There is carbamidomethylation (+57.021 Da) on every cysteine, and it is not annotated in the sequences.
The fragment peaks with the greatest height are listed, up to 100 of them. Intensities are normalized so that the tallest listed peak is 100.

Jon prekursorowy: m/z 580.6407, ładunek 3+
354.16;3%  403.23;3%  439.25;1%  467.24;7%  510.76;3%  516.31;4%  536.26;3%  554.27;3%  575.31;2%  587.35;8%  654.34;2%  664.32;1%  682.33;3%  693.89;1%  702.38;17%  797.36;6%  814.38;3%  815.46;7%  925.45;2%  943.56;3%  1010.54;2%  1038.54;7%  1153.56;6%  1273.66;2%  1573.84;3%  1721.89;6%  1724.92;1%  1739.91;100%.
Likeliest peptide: none found
Precursor neutral mass: 1738.900 Da

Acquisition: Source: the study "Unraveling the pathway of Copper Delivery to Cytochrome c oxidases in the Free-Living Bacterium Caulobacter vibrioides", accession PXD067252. The sample is from Caulobacter vibrioides NA1000. Sample details: strain: NA1000; material: whole cells. The proteins underwent trypsin digestion. Instrument = timsTOF Pro.